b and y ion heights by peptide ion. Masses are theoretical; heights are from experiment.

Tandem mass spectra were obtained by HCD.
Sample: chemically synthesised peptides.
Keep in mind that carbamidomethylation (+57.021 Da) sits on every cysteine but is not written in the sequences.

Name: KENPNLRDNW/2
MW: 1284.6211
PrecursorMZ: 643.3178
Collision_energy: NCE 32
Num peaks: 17
205.097 3 y(1)
258.145 8 b(2)
319.140 2 y(2)
372.188 13 b(3)
426.738 2 b(7)²⁺
457.728 8 y(7)²⁺
484.251 5 b(8)²⁺
514.749 3 y(8)²⁺
541.273 6 b(9)²⁺
590.268 6 y(4)
696.367 2 b(6)
703.352 6 y(5)
817.395 8 y(6)
914.448 100 y(7)
967.496 3 b(8)
1028.491 68 y(8)
1157.533 39 y(9)

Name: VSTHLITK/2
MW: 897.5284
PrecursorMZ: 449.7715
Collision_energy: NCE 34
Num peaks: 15
147.113 96 y(1)
187.108 28 b(2)
248.160 63 y(2)
306.197 46 y(5)²⁺
326.195 15 b(6)²⁺
356.721 46 y(6)²⁺
361.245 36 y(3)
400.237 79 y(7)²⁺
425.214 23 b(4)
474.329 61 y(4)
538.298 37 b(5)
611.388 54 y(5)
651.382 15 b(6)
712.435 46 y(6)
799.467 100 y(7)

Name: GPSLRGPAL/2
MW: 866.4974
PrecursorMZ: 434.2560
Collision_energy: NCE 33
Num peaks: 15
132.102 14 y(1)
155.081 20 b(2)
242.114 6 b(3)
256.153 2 b(5)²⁺
300.192 3 y(3)
333.190 2 b(7)²⁺
357.213 7 y(4)
368.709 3 b(8)²⁺
405.745 12 y(8)²⁺
511.299 8 b(5)
513.314 14 y(5)
568.320 10 b(6)
626.398 19 y(6)
713.430 100 y(7)
736.410 18 b(8)

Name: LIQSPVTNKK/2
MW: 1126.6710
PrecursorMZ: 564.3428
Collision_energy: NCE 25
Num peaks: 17
147.113 7 y(1)
227.175 59 b(2)
275.208 3 y(2)
343.713 2 y(6)²⁺
355.234 39 b(3)
389.251 3 y(3)
451.259 95 y(8)²⁺
490.298 9 y(4)
507.801 34 y(9)²⁺
589.367 2 y(5)
638.387 4 b(6)
686.420 65 y(6)
773.452 84 y(7)
853.478 2 b(8)
901.510 100 y(8)
981.573 4 b(9)
1014.594 2 y(9)

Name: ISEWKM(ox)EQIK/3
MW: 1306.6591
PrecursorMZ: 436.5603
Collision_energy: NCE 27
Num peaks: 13
147.113 7 y(1)
201.123 5 b(2)
260.197 3 y(2)
388.255 2 y(3)
396.718 2 y(6)²⁺
489.758 26 y(7)²⁺
517.298 3 y(4)
554.279 8 y(8)²⁺
597.795 100 y(9)²⁺
664.333 7 y(5)
792.428 6 y(6)
978.508 3 y(7)
1048.477 1 b(8)